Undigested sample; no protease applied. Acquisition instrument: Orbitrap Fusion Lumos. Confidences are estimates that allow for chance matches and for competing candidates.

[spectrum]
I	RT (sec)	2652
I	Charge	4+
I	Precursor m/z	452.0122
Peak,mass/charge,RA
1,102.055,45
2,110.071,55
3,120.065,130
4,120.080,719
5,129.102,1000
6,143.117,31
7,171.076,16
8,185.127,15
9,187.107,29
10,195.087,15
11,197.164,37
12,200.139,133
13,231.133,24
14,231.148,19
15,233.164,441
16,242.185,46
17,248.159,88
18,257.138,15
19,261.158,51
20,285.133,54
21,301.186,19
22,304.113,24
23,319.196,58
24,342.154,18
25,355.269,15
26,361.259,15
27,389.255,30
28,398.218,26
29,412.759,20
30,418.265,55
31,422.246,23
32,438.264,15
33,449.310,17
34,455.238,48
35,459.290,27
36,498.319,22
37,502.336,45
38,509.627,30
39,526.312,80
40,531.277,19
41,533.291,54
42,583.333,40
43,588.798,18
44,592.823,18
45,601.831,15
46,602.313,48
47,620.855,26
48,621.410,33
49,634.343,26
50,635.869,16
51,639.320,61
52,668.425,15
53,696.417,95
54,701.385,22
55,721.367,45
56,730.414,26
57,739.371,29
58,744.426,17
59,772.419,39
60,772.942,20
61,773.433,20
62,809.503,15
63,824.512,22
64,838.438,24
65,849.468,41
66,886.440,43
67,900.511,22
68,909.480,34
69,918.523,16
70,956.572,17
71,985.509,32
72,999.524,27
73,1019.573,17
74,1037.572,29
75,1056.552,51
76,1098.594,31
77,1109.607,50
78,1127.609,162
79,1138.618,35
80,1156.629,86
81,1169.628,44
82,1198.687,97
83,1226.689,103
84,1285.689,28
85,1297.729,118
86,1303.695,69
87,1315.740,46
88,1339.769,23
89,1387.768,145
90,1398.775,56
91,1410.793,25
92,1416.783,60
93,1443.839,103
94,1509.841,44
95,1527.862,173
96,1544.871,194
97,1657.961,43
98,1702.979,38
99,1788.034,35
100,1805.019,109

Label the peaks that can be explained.
- 120.065: y1 +T
- 248.159: y2 +K
- 319.196: y3 +A
- 418.265: y4 +V
- 533.291: y5 +D
- 634.343: y6 +T
- 721.367: y7 +S
- 849.468: y8 +K
- 1019.573: y10 +GL
- 1156.629: y11 +H
- 1303.695: y12 +F
- 1416.783: y13 +I
- 1544.871: y14 +K
- 772.942: y14(2+)
- 1657.961: y15 +I
- 261.158: b2 +FI
- 389.255: b3 +K
- 502.336: b4 +I
- 422.246: b7(2+) +FHG
- 956.572: b8 +L
- 1387.768: b12
- 102.055: y1-H2O
- 231.133: y2-NH3
- 301.186: y3-H2O
- 1138.618: y11-H2O
- 1285.689: y12-H2O
- 1398.775: y13-H2O
- 1527.862: y14-NH3
- 233.164: a2
- 361.259: a3
- 1805.019: prec
- 195.087: int(HG)
- 200.139: int(AK)
- 242.185: int(IK)
- 257.138: int(FH-CO)
- 285.133: int(FH)
- 304.113: int(STD)
- 342.154: int(FHG)
- 355.269: int(IKI)
- 398.218: int(IFH)
- 455.238: int(IFHG)
- 526.312: int(KIFH)
- 110.071: imm. H
- 120.080: imm. F

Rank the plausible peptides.
FIKIFHGLKSTDVAKT (firm)